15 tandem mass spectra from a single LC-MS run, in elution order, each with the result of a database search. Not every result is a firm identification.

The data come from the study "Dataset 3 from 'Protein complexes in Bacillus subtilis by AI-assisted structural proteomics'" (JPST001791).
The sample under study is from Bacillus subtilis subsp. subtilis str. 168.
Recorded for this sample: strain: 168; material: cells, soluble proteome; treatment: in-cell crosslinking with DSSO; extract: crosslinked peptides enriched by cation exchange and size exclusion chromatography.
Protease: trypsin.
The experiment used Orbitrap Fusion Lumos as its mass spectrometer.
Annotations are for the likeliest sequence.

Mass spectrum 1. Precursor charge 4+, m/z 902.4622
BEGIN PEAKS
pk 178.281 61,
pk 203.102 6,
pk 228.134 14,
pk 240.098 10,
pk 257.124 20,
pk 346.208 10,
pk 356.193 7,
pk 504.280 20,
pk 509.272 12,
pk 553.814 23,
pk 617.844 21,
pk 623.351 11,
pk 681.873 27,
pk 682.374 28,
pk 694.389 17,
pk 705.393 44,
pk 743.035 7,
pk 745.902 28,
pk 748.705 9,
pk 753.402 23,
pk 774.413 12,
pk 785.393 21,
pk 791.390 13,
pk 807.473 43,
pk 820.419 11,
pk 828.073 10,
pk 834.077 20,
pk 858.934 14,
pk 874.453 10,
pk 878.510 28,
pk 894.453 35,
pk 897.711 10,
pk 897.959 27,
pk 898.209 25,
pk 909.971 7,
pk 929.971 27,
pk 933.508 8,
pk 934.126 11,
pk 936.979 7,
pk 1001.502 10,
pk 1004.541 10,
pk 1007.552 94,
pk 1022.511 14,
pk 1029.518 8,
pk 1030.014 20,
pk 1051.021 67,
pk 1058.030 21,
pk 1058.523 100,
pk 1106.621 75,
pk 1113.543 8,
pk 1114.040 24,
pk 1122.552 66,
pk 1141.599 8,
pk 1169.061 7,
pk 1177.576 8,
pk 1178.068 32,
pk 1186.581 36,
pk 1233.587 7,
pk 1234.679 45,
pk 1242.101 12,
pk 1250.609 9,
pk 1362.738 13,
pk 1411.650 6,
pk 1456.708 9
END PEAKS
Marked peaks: nothing assigned
Ranked matches: no confident match

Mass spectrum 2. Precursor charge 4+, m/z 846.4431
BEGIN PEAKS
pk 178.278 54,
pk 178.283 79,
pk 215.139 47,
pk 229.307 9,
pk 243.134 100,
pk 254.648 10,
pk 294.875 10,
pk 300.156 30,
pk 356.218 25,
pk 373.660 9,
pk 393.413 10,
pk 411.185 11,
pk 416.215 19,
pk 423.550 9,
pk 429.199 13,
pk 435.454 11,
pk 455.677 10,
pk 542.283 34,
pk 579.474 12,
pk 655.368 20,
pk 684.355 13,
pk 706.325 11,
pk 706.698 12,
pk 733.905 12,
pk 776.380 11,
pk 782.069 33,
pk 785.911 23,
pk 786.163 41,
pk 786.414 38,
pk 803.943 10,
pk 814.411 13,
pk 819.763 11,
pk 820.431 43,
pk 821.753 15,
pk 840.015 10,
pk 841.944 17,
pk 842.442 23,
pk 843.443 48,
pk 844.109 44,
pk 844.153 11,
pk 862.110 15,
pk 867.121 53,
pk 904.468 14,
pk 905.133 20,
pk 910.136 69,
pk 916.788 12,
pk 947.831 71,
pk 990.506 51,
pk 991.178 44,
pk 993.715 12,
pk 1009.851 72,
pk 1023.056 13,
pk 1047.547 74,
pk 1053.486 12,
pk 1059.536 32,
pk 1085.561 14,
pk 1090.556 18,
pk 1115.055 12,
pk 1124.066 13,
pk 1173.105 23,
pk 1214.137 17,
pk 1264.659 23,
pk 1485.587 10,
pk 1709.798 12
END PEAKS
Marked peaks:
y4+ 416.22
y18++ 990.51
y21+++ 782.07
y22+++ 819.76
y23++ 1264.66
y23+++ 843.44
y24+++ 867.12
y25+++ 910.14
y26+++ 947.83
y28+++ 1009.85
y29+++ 1047.55
y29++++ 785.91
y30+++ 1090.56
b2+ 243.13
b3+ 356.22
b5+ 542.28
b6+ 655.37
a2+ 215.14
precursor-H2O++++ 841.94
internal ELG 300.16
internal ELGE 429.20
y29++++ M+1 786.16
y29++++ M+2 786.41
Ranked matches: {"IELGEIEAALVQHPQLEDAAVIVREDQPGDK": "good"}
Mods: none
Chemical formula: C147H240N40O51
Error: +0.5 ppm

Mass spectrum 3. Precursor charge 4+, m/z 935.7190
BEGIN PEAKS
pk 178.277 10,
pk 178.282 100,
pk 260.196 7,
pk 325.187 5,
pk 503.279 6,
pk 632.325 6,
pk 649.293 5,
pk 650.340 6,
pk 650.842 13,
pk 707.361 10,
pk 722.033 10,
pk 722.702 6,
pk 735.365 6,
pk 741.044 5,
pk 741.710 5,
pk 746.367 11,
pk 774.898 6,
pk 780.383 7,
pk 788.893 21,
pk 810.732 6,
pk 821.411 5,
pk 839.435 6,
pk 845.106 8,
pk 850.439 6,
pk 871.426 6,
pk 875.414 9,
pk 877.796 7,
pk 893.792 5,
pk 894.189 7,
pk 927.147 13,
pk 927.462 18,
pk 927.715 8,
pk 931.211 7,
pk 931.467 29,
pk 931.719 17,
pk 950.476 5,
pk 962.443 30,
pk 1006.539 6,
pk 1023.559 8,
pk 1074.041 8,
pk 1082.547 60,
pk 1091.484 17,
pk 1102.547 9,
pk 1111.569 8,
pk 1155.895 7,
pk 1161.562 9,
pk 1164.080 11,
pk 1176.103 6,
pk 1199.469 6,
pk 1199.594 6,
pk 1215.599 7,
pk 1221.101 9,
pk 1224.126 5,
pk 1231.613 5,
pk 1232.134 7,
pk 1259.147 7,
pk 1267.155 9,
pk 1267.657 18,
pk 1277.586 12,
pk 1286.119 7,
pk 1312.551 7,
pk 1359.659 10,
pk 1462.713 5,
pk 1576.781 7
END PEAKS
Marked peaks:
y2+ 260.20
y6+ 632.33
y7+ 746.37
y8+ 875.41
y9+ 962.44
y10+ 1091.48
y12+ 1277.59
y20++ 1082.55
y20+++ 722.03
y21++ 1164.08
y22++ 1221.10
b9+ 1023.56
b11++ 650.34
b12++ 707.36
b13+ 1576.78
b13++ 788.89
b21++ 1232.13
y20-NH3++ 1074.04
b9-NH3+ 1006.54
b9-H2O++ 503.28
b13-NH3++ 780.38
b22-NH3++ 1267.16
precursor-H2O++++ 931.21
precursor-NH3++++ 931.47
internal PVQ 325.19
precursor-NH3++++ M+1 931.72
b22-NH3++ M+1 1267.66
Ranked matches: {"QGLIDHIFVFENYPVQLHQALSVESENDEGALK": "good"}
Mods: none
Chemical formula: C168H255N43O54
Error: -1.6 ppm

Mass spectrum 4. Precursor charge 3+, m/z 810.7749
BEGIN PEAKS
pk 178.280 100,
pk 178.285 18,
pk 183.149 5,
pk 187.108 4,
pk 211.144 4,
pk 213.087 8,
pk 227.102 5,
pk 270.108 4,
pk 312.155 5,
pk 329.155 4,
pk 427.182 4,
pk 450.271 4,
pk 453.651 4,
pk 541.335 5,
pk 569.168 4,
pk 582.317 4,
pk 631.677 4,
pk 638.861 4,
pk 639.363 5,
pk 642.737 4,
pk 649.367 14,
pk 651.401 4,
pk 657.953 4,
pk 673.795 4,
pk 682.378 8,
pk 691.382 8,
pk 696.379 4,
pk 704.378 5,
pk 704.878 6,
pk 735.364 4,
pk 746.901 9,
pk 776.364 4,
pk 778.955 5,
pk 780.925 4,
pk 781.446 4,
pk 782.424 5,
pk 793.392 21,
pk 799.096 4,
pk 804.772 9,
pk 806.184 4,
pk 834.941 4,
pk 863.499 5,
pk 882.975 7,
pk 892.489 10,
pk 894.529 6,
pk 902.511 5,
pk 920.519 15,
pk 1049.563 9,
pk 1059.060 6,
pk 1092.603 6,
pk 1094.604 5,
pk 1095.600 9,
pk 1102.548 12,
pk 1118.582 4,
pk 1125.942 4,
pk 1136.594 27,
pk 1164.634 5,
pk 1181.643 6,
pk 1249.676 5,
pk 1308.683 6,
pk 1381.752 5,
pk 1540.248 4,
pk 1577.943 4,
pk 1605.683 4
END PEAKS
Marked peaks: nothing assigned
Ranked matches: unassigned

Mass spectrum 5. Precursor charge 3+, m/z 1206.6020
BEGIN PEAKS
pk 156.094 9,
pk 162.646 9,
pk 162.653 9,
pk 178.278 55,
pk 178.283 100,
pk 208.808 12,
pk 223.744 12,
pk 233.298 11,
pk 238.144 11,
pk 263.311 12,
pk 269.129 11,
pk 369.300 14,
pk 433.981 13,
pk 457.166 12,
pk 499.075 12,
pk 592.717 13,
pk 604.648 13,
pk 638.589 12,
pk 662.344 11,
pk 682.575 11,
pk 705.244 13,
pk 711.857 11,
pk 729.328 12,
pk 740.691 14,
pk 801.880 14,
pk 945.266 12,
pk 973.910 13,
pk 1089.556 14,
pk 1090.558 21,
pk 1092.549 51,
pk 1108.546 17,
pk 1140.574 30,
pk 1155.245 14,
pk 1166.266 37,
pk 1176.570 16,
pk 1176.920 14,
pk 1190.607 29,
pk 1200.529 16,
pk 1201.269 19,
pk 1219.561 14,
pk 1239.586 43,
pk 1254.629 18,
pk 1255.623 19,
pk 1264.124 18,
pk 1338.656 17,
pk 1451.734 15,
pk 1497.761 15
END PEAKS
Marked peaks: nothing assigned
Ranked matches: unidentified

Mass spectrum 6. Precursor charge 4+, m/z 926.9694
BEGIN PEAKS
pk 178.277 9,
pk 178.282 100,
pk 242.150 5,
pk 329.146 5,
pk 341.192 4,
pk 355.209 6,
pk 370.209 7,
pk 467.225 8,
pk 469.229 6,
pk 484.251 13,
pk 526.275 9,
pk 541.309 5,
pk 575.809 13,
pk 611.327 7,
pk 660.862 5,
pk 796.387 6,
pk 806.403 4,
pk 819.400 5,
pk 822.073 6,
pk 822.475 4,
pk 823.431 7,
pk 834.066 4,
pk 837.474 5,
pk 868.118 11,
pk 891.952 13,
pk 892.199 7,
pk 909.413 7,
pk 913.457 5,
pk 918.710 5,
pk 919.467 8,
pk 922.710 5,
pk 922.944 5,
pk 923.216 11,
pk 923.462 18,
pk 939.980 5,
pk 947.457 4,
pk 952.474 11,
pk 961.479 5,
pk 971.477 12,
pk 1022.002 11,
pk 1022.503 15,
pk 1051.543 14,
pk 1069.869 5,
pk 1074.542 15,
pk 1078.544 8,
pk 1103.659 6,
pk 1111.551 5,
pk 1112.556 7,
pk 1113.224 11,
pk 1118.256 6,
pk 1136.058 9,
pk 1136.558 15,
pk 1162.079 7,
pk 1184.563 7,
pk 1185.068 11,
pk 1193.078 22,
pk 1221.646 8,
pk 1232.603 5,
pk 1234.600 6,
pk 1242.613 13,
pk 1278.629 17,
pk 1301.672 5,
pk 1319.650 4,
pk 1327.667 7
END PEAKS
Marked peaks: nothing assigned
Ranked matches: unassigned

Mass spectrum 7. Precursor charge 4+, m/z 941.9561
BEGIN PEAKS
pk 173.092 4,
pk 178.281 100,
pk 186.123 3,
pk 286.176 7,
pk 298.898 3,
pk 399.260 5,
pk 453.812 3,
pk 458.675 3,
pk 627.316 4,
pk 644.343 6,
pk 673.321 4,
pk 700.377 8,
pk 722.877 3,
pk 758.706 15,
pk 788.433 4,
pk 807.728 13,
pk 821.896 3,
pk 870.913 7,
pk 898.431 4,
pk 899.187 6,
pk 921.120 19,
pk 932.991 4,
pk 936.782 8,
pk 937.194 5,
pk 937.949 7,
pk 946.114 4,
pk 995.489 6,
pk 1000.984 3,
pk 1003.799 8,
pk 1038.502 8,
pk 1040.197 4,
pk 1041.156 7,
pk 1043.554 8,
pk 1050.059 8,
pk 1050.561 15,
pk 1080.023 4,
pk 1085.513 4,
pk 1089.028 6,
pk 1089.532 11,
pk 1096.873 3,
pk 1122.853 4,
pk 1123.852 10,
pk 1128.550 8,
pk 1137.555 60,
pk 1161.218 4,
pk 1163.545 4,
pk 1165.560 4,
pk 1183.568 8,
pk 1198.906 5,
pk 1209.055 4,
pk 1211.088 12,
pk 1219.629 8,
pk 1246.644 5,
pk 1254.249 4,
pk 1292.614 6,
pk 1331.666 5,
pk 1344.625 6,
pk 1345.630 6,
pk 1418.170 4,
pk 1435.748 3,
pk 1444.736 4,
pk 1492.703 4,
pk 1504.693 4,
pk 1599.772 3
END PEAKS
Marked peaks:
y12+ 1331.67
y13+ 1444.74
y13++ 722.88
y19++ 1038.50
y20++ 1089.03
y21++ 1137.56
y21+++ 758.71
y22++ 1211.09
y22+++ 807.73
y23++ 1292.61
y26++ 1504.69
y27+++ 1041.16
y29+++ 1122.85
b2+ 173.09
b3+ 286.18
b4+ 399.26
b6+ 644.34
b11+ 1344.63
y20-H2O++ 1080.02
y21-H2O++ 1128.55
b6-NH3+ 627.32
y20++ M+1 1089.53
b11+ M+1 1345.63
Ranked matches: {"TALLNMLC[+71.0371]SYYFPTSGEMQVLGHEFGKTELGEK": "good"}

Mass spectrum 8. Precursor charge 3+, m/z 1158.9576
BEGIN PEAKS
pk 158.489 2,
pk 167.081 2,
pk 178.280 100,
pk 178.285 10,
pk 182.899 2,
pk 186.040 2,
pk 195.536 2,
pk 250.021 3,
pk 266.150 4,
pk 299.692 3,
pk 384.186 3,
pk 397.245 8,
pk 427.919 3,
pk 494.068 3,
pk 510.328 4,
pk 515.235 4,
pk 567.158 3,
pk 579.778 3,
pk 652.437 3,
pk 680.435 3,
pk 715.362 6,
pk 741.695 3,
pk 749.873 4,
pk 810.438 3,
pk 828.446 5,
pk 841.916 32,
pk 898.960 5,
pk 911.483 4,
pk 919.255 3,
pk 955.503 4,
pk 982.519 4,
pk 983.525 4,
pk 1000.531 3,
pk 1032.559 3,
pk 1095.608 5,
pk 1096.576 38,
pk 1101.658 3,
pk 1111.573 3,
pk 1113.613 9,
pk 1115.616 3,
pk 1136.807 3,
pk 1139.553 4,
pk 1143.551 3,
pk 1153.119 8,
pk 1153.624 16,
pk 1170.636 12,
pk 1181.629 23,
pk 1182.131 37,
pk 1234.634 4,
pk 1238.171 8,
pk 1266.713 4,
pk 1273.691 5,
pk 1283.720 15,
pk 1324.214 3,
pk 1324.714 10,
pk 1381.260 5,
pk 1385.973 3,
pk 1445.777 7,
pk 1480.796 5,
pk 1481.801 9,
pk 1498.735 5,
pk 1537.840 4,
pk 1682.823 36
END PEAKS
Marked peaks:
y10+ 1139.55
y13+ 1498.74
y13++ 749.87
y15+ 1682.82
y15++ 841.92
y20++ 1096.58
y21++ 1153.12
y22++ 1181.63
y23++ 1238.17
y24++ 1273.69
y25++ 1324.21
y28++ 1480.80
b8+ 715.36
b9+ 828.45
b11+ 1000.53
b12+ 1113.61
b13+ 1170.64
b14+ 1283.72
b5-H2O+ 384.19
b9-H2O+ 810.44
b10-H2O+ 911.48
b11-H2O+ 982.52
b12-H2O+ 1095.61
internal IPSV 397.25
internal PSVLI 510.33
b11-H2O+ M+1 983.53
y21++ M+1 1153.62
y22++ M+1 1182.13
y25++ M+1 1324.71
Ranked matches: {"AGATTIAEITALGIPSVLIPSPYVTANHQEVNAR": "good"}
Mods: none
Chemical formula: C154H252N42O49
Error: -0.2 ppm

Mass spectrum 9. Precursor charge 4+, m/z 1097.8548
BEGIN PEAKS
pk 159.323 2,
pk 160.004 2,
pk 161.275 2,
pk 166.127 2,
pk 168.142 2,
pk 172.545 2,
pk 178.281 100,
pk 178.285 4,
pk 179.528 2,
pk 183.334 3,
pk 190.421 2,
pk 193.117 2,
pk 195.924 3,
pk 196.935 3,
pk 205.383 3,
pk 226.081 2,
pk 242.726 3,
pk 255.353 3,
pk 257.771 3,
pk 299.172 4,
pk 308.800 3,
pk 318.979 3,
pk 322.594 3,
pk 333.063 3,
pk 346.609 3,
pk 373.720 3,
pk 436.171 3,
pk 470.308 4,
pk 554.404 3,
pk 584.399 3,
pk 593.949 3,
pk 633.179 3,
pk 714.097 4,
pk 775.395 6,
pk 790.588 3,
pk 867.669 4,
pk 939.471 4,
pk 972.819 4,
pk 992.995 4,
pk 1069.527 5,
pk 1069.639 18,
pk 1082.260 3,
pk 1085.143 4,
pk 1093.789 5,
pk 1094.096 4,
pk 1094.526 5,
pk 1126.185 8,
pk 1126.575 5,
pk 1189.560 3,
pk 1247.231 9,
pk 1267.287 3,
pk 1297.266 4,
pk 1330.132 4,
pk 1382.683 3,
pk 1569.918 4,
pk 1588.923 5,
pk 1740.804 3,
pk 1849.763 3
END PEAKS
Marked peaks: nothing assigned
Ranked matches: unassigned

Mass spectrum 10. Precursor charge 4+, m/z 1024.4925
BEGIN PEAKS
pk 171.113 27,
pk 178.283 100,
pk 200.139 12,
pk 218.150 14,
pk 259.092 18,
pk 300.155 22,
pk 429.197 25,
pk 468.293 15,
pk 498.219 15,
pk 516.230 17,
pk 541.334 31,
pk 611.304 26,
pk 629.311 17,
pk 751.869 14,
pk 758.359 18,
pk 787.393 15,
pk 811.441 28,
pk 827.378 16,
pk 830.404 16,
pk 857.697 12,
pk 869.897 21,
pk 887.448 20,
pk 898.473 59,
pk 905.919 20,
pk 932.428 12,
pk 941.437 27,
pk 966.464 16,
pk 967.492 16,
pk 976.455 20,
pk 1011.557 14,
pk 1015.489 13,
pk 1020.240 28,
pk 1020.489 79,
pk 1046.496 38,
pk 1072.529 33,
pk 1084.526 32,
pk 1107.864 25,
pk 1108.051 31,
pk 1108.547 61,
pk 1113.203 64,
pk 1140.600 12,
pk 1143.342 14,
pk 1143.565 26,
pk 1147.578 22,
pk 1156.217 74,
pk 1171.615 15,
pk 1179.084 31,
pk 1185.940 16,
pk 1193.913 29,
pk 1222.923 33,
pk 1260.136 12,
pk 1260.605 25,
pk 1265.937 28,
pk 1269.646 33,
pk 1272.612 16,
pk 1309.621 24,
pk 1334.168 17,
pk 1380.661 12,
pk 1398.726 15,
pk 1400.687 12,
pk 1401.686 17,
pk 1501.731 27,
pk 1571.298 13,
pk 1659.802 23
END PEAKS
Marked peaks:
y2+ 218.15
y4+ 468.29
y8+ 811.44
y9+ 898.47
y10+ 1011.56
y11+ 1140.60
y21++ 1108.05
y22++ 1143.57
y23++ 1179.08
y30+++ 1046.50
y32+++ 1113.20
y33+++ 1156.22
y34+++ 1193.91
y35+++ 1222.92
y36+++ 1265.94
b2+ 171.11
b3+ 300.16
b4+ 429.20
b5+ 516.23
b6+ 629.31
b7+ 758.36
b10+ 1072.53
b16++ 869.90
b19++ 976.46
y2-H2O+ 200.14
b5-H2O+ 498.22
b6-H2O+ 611.30
b8-H2O+ 827.38
b18-NH3++ 932.43
precursor-NH3++++ 1020.24
internal EE 259.09
precursor-NH3++++ M+1 1020.49
y21++ M+1 1108.55
Ranked matches: {"GLEESIESINQHTDGQAAAVEQISATM[Oxidation]QEISGSAQHLAK": "good"}
Mods: oxidation on M27
Chemical formula: C169H276N50O66S
Error: -2.2 ppm

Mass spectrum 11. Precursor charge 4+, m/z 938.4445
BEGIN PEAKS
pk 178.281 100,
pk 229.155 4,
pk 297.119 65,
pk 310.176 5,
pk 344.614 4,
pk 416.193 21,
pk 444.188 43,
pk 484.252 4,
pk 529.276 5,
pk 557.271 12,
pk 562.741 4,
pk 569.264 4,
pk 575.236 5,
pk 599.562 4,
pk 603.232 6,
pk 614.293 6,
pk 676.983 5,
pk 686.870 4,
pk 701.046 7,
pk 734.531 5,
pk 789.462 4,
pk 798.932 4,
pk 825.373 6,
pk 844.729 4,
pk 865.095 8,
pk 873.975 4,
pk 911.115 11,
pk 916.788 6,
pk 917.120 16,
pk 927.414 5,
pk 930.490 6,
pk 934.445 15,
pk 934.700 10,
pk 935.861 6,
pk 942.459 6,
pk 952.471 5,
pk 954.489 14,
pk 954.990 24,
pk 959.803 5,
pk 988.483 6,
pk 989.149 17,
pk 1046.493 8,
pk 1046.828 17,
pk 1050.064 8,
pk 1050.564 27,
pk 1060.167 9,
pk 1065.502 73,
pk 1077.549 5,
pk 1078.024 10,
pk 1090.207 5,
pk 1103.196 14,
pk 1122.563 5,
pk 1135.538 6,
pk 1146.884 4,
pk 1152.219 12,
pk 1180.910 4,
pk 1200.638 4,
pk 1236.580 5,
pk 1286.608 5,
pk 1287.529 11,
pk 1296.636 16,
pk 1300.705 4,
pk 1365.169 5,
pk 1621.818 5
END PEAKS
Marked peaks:
y2+ 310.18
y7+ 927.41
y15++ 954.49
y21++ 1296.64
y22++ 1365.17
y24+++ 988.48
y25+++ 1046.49
y26+++ 1065.50
y27+++ 1103.20
y28+++ 1152.22
b3+ 297.12
b4+ 444.19
b5+ 557.27
b6+ 614.29
a4+ 416.19
a5+ 529.28
y15++ M+1 954.99
y25+++ M+1 1046.83
Ranked matches: {"[-17.0265]-QGQFLGC[+71.0371]SFHPELTEDHRVTQLFVEMVEEYK": "good"}

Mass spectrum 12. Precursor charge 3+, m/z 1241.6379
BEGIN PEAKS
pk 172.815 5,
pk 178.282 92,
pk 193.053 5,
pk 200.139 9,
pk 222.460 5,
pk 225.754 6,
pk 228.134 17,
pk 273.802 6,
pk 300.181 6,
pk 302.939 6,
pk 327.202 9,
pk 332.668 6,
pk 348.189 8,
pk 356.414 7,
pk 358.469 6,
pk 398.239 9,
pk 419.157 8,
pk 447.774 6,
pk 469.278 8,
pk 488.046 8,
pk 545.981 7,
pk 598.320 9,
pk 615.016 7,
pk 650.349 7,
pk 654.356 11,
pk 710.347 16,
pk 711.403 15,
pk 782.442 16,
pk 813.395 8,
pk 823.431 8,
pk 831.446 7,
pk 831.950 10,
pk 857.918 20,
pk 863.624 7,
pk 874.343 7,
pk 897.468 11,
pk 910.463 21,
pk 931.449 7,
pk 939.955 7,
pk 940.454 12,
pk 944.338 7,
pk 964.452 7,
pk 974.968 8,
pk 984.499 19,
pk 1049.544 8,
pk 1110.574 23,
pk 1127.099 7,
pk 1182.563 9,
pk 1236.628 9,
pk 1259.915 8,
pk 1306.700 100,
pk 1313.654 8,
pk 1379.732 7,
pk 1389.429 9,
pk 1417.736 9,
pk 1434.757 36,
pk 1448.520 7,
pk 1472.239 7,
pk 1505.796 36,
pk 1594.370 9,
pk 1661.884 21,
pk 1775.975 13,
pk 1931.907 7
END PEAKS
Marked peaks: nothing assigned
Ranked matches: unidentified

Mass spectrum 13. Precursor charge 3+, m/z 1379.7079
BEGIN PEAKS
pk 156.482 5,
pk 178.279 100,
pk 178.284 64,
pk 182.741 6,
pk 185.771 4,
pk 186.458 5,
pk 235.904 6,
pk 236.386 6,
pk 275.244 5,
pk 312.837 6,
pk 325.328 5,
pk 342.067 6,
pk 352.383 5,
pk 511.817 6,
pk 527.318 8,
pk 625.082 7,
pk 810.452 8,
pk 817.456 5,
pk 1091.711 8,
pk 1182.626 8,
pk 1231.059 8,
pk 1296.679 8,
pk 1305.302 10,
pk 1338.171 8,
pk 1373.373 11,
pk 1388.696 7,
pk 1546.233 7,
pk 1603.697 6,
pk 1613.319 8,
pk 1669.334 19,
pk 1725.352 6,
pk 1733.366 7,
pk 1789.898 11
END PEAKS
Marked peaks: nothing assigned
Ranked matches: no reliable match

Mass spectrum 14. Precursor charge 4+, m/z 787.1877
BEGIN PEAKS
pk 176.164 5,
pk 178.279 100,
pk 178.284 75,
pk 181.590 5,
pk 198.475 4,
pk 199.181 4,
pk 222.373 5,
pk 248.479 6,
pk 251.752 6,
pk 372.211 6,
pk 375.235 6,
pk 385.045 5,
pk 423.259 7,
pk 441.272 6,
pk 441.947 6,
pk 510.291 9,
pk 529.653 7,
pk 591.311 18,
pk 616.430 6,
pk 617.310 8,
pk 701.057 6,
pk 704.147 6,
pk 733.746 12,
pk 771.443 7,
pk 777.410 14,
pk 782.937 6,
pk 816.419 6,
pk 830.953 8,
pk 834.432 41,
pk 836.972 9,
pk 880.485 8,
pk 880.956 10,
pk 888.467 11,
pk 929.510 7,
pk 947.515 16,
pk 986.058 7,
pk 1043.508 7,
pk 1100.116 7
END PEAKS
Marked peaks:
y3+ 375.24
y5+ 591.31
y7+ 777.41
y8+ 834.43
y9+ 947.52
b4+ 441.27
b16++ 880.96
b20++ 1100.12
y8-H2O+ 816.42
y9-H2O+ 929.51
b4-H2O+ 423.26
b5-H2O+ 510.29
precursor-NH3++++ 782.94
Ranked matches: {"EVIVSPLATEVIHQEDILIVIGSVTDISR": "good"}
Mods: none
Chemical formula: C140H237N35O46
Error: -2.1 ppm

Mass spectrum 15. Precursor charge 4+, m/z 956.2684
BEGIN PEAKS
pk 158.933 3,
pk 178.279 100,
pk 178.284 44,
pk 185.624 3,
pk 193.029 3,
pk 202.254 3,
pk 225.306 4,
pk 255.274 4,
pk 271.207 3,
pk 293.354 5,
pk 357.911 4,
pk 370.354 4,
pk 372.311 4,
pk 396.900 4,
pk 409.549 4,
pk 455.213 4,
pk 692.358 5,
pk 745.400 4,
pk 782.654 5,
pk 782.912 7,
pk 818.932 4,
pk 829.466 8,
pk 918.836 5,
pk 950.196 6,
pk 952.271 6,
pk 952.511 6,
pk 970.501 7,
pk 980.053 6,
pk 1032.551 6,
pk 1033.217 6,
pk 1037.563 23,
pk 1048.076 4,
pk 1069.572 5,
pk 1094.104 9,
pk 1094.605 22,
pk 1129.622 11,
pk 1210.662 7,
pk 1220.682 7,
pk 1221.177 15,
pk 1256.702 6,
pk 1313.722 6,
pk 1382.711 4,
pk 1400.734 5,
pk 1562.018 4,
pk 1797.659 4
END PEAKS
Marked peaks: nothing assigned
Ranked matches: no peptide assigned